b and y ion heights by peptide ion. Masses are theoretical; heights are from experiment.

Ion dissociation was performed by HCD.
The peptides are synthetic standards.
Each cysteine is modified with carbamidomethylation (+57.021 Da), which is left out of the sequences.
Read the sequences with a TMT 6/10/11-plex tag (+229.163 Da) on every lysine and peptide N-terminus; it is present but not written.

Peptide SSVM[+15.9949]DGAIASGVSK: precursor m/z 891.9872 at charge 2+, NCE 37
317.202 417 b_1
376.276 519 y_1
404.234 670 b_2
463.308 911 y_2
503.303 594 b_3
562.376 177 y_3
619.398 519 y_4
650.338 76 b_4
706.430 696 y_5
765.365 266 b_5
777.467 923 y_6
822.386 76 b_6
890.551 392 y_7
893.424 240 b_7
961.588 126 y_8
1006.508 126 b_8
1018.609 999 y_9
1077.545 63 b_9
1133.636 240 y_10
1164.577 38 b_10
1221.598 38 b_11
1280.672 25 y_11
1320.667 38 b_12
1466.772 13 y_13

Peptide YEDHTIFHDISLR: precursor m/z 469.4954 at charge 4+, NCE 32
175.119 380 y_1
288.203 90 y_2
370.706 320 y_6++
375.235 989 y_3
387.685 360 b_4++
393.234 130 b_1
413.560 100 y_10+++
424.879 120 b_8+++
438.208 659 b_5++
444.240 200 y_7++
451.902 50 y_11+++
463.221 370 b_9+++
488.319 789 y_4
494.750 290 b_6++
500.782 50 y_8++
522.276 270 b_2
551.306 160 y_9++
568.285 280 b_7++
603.346 999 y_5
636.814 50 b_8++
637.303 799 b_3
694.328 170 b_9++
740.405 190 y_6
774.362 50 b_4
875.410 40 b_5
887.473 190 y_7
988.494 60 b_6
1000.557 20 y_8
1135.562 30 b_7

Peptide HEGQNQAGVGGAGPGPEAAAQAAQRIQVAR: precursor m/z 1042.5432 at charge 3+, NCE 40
175.119 929 y_1
246.156 210 y_2
341.180 100 b_4++
345.224 130 y_3
367.229 999 b_1
371.738 50 y_6++
398.201 210 b_5++
462.230 589 b_6++
471.286 70 y_8++
473.283 240 y_4
496.272 879 b_2
497.749 410 b_7++
506.804 70 y_9++
526.260 599 b_8++
553.293 360 b_3
570.833 80 y_10++
575.794 90 b_9++
586.367 360 y_5
604.305 140 b_10++
606.352 90 y_11++
632.815 140 b_11++
641.871 100 y_12++
668.334 60 b_12++
677.389 509 y_13++
681.352 420 b_4
696.845 100 b_13++
742.468 40 y_6
773.882 40 b_15++
790.437 240 y_15++
795.395 639 b_5
818.948 80 y_16++
867.474 549 y_17++
895.985 400 y_18++
922.448 60 b_18++
923.453 639 b_6
931.503 170 y_19++
941.564 60 y_8
960.014 180 y_20++
988.525 430 y_21++
993.485 80 b_20++
994.490 519 b_7
1012.601 40 y_9
1038.059 160 y_22++
1051.512 619 b_8
1066.570 350 y_23++
1102.088 350 y_24++
1140.660 80 y_10
1150.580 290 b_9
1166.117 190 y_25++
1207.602 160 b_10
1211.697 80 y_11
1223.139 230 y_26++
1264.623 200 b_11
1282.734 70 y_12
1315.679 490 y_28++
1335.660 220 b_12
1380.200 320 y_29++
1392.682 230 b_13
1440.737 60 b_28++
1476.255 180 b_29++
1546.756 60 b_15
1579.866 50 y_15

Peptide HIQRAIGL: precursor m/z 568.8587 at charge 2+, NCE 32
132.102 136 y_1
189.123 227 y_2
367.229 863 b_1
382.740 772 b_4++
418.259 590 b_5++
474.801 999 b_6++
480.313 363 b_2
503.311 318 b_7++
529.346 91 y_5
608.372 182 b_3
657.404 409 y_6
770.488 818 y_7